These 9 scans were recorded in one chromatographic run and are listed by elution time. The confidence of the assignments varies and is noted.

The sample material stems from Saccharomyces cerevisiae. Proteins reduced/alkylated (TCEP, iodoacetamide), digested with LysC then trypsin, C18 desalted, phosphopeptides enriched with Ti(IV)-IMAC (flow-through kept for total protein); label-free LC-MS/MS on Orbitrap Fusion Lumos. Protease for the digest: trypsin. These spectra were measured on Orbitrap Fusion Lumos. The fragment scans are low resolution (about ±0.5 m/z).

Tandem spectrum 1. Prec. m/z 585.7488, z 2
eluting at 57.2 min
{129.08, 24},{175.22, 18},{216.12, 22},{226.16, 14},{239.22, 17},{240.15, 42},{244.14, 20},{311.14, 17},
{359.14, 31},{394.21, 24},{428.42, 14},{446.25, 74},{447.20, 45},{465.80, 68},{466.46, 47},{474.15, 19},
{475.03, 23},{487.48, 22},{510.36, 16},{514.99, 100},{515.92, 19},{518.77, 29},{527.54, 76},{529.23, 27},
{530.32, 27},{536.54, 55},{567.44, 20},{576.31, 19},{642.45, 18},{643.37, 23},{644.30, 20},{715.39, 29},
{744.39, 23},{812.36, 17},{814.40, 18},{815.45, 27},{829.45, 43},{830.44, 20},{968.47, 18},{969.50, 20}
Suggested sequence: NENAS[Phospho]TDALR (prob. 0.55); NENAST[Phospho]DALR (prob. 0.40)
Organism: Saccharomyces cerevisiae
Fragment matches (first sequence):
| m/z | ion |
|---|---|
| 175.22 | y1 |
| 359.14 | y3 |
| 474.15 | y4 |
| 244.14 | b2 |
| 812.36 | b7 |
| 715.39 | y7-98 |
| 829.45 | y8-98 |
| 226.16 | b2-18 |
| 216.12 | a2 |
| 536.54 | prec-98^2+ |
| 830.44 | y8-98 iso1 |

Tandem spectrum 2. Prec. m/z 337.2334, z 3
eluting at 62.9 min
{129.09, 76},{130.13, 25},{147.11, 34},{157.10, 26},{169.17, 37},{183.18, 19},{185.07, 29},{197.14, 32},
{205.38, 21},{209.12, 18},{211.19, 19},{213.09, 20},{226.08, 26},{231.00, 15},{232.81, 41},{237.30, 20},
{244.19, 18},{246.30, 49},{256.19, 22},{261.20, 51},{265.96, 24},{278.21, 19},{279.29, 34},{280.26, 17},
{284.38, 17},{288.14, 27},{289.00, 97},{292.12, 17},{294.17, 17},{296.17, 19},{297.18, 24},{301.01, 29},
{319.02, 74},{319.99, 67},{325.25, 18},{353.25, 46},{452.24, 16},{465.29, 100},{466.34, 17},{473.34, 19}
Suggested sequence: IKPVVVINK (prob. 0.50); something unlisted (prob. 0.50)
Fragment matches:
| m/z | ion |
|---|---|
| 147.11 | y1 |
| 261.20 | y2 |
| 473.34 | y4 |
| 237.30 | y4^2+ |
| 319.02 | b6^2+ |
| 129.09 | y1-18 |

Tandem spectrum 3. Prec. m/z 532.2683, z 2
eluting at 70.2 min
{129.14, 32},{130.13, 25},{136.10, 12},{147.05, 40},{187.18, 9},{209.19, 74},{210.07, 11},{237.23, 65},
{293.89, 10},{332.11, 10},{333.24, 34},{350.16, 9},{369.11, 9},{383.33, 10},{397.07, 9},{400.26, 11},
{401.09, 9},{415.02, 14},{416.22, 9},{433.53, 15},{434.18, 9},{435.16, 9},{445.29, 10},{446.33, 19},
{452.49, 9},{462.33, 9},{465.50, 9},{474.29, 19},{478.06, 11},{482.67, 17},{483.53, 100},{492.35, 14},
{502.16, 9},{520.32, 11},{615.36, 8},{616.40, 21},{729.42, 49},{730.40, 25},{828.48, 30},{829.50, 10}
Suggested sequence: HVLTS[Phospho]IGEK (prob. 0.60); HVLT[Phospho]SIGEK (prob. 0.35)
Organism: Saccharomyces cerevisiae
Fragment matches (first sequence):
| m/z | ion |
|---|---|
| 147.05 | y1 |
| 333.24 | y3 |
| 446.33 | y4 |
| 237.23 | b2 |
| 350.16 | b3 |
| 129.14 | y1-18 |
| 616.40 | y6-98 |
| 729.42 | y7-98 |
| 828.48 | y8-98 |
| 520.32 | b5-98 |
| 209.19 | a2 |
| 483.53 | prec-98^2+ |
| 730.40 | y7-98 iso1 |
| 829.50 | y8-98 iso1 |

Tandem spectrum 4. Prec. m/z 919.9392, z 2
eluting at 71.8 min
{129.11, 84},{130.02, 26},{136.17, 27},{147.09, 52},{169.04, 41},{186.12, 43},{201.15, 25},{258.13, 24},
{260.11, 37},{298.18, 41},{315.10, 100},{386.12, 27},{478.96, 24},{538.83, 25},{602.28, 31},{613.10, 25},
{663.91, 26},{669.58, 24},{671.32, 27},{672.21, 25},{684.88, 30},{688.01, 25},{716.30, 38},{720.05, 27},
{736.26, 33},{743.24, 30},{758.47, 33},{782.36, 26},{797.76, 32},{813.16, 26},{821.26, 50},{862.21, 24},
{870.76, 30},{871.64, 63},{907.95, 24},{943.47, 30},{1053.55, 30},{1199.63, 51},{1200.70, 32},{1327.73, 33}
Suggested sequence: GQEVKEQAEAS[Phospho]IDNLK (prob. 0.99)
PTMs: phosphorylation on S11 | Explained intensity: 49% | Organism: Saccharomyces cerevisiae
Fragment matches:
| m/z | ion |
|---|---|
| 147.09 | y1 |
| 260.11 | y2 |
| 602.28 | y5 |
| 186.12 | b2 |
| 315.10 | b3 |
| 129.11 | y1-18 |
| 1199.63 | y11-98 |
| 1327.73 | y12-98 |
| 169.04 | b2-17 |
| 298.18 | b3-17 |
| 782.36 | b7-17 |
| 797.76 | b15-98^2+ |
| 386.12 | a4 |
| 671.32 | b6 or y6-98 |
| 870.76 | prec-98^2+ |
| 1200.70 | y11-98 iso1 |

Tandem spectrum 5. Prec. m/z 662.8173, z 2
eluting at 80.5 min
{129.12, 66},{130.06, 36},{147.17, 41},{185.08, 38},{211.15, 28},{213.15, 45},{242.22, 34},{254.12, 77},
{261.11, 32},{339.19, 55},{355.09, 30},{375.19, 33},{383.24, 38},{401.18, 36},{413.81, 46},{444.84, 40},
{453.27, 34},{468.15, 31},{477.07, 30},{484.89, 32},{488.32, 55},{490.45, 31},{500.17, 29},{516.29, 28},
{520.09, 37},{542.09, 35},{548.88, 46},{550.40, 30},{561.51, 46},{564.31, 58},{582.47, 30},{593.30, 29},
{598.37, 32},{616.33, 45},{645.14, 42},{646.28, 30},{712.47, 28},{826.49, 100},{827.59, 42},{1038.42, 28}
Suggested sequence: STT[Phospho]EPIQLNNK (prob. 0.65); S[Phospho]TTEPIQLNNK (prob. 0.25); ST[Phospho]TEPIQLNNK (prob. 0.10)
Fragment matches (first sequence):
| m/z | ion |
|---|---|
| 147.17 | y1 |
| 261.11 | y2 |
| 375.19 | y3 |
| 488.32 | y4 |
| 616.33 | y5 |
| 826.49 | y7 |
| 413.81 | y7^2+ |
| 129.12 | y1-18 |
| 712.47 | y6-17 |
| 1038.42 | y9-98 |
| 401.18 | b4-98 |
| 827.59 | y7 iso1 |

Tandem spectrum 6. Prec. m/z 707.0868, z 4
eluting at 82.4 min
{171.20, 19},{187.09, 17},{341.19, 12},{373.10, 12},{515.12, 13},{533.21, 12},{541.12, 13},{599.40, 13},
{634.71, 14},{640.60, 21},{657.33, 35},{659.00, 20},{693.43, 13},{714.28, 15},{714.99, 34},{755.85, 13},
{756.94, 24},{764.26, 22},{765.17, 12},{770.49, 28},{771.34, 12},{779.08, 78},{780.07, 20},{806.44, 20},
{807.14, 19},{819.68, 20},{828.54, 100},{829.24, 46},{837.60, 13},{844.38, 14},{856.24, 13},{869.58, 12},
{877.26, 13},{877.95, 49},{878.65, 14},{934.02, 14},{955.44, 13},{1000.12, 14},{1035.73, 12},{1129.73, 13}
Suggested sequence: LGSTIDAADEVVEDNTS[Phospho]QSQRRPEK (prob. 0.40); LGSTIDAADEVVEDNT[Phospho]SQSQRRPEK (prob. 0.30); LGSTIDAADEVVEDNTSQS[Phospho]QRRPEK (prob. 0.25)
Organism: Saccharomyces cerevisiae
Fragment matches (first sequence):
| m/z | ion |
|---|---|
| 373.10 | y3 |
| 187.09 | y3^2+ |
| 515.12 | y8^2+ |
| 877.26 | y14^2+ |
| 171.20 | b2 |
| 844.38 | b9 |
| 657.33 | y11-98^2+ |
| 779.08 | y13-98^2+ |
| 1000.12 | y17-98^2+ |
| 1035.73 | y18-98^2+ |
| 341.19 | b4-18 |
| 955.44 | b10-18 |
| 807.14 | b16-18^2+ |

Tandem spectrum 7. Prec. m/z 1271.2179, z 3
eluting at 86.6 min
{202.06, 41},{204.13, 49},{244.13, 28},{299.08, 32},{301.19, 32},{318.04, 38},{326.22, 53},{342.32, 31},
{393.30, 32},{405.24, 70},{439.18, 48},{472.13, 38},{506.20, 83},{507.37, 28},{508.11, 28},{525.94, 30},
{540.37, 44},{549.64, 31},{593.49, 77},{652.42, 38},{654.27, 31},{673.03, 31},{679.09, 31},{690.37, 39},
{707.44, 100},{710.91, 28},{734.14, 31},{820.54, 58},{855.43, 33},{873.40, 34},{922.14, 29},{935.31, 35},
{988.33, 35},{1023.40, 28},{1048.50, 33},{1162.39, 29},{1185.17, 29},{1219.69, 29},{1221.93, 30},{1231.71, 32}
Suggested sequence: NNENESNAIT[Phospho]PNNIQQDNSVSNDNGNNINSTSNGK (prob. 0.40); NNENESNAITPNNIQQDNSVS[Phospho]NDNGNNINSTSNGK (prob. 0.25); NNENESNAITPNNIQQDNS[Phospho]VSNDNGNNINSTSNGK (prob. 0.15); NNENES[Phospho]NAITPNNIQQDNSVSNDNGNNINSTSNGK (prob. 0.05)
Organism: Saccharomyces cerevisiae
Fragment matches (first sequence):
| m/z | ion |
|---|---|
| 204.13 | y2 |
| 318.04 | y3 |
| 405.24 | y4 |
| 506.20 | y5 |
| 593.49 | y6 |
| 707.44 | y7 |
| 820.54 | y8 |
| 1048.50 | y10 |
| 1219.69 | y12 |
| 472.13 | b4 |
| 873.40 | b8 |
| 507.37 | y5 iso1 |

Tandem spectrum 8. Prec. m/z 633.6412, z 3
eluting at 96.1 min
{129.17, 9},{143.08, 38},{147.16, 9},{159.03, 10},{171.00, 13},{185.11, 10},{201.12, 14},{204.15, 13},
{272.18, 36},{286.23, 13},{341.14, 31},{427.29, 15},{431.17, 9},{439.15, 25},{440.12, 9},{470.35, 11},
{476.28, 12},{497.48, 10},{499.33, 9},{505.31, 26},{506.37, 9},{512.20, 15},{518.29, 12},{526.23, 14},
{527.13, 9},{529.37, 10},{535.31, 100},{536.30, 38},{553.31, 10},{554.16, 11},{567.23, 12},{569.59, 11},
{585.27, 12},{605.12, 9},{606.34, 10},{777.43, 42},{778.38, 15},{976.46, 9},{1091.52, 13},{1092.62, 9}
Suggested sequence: AVDIDT[Phospho]IDAQPLHEGPK (prob. 0.95)
PTMs: phosphorylation on T6 | Explained intensity: 31% | Organism: Saccharomyces cerevisiae
Fragment matches:
| m/z | ion |
|---|---|
| 147.16 | y1 |
| 567.23 | y5 |
| 341.14 | y6^2+ |
| 777.43 | y7 |
| 976.46 | y9 |
| 1091.52 | y10 |
| 171.00 | b2 |
| 286.23 | b3 |
| 129.17 | y1-18 |
| 143.08 | a2 |
| 778.38 | y7 iso1 |
| 1092.62 | y10 iso1 |

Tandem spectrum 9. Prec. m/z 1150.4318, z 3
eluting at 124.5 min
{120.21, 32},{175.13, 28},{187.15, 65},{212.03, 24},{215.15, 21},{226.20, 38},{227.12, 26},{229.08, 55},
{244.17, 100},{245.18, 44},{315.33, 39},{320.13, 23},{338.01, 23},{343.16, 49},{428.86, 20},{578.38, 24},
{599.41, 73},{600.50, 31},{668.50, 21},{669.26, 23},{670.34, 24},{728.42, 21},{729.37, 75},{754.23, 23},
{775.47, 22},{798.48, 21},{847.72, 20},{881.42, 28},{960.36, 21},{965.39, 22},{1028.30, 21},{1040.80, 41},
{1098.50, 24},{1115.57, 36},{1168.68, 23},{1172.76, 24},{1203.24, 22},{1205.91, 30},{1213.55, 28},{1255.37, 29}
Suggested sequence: NNNINS[Phospho]NSDDDDDEFGDFQSETS[Phospho]PDTTAPK (prob. 0.55); NNNINSNS[Phospho]DDDDDEFGDFQSETS[Phospho]PDTTAPK (prob. 0.25); something unlisted (prob. 0.20)
Fragment matches (first sequence):
| m/z | ion |
|---|---|
| 244.17 | y2 |
| 315.33 | y3 |
| 729.37 | y7 |
| 1213.55 | y11 |
| 229.08 | b2 |
| 343.16 | b3 |
| 226.20 | y2-18 |
| 798.48 | y8-98 |
| 1115.57 | y11-98 |
| 212.03 | b2-17 |
| 320.13 | b6-98^2+ |
| 1255.37 | a11 |
| 960.36 | y17-17^2+ or y17-18^2+ |
| 120.21 | imm. F |